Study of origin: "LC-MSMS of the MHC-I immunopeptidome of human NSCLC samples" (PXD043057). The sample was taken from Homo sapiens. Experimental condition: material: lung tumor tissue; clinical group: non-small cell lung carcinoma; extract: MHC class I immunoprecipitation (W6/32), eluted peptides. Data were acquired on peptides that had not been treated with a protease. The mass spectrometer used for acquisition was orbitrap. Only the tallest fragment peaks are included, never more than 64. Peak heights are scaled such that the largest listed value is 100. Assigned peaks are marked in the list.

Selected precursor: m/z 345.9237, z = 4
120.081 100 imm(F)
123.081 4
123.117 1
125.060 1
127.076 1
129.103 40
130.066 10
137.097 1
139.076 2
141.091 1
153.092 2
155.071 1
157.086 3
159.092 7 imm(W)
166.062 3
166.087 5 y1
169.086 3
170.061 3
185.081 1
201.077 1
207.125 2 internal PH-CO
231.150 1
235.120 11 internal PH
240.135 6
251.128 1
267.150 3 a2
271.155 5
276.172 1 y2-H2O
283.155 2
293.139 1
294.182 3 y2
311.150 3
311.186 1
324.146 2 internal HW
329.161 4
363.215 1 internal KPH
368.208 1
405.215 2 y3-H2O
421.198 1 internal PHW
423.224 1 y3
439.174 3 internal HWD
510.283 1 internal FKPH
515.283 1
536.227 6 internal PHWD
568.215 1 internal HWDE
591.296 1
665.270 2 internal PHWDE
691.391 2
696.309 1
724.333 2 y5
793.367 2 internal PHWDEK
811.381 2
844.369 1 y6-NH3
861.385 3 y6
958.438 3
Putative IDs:
1) FFKPHWDEKF: almost certain, 99%
Modified residues: none; Elemental formula: C70H89N15O15; Intensity explained: 58%; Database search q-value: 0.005; Protein: Serpin H1 (SERPINH1, P50454); Location: 205-214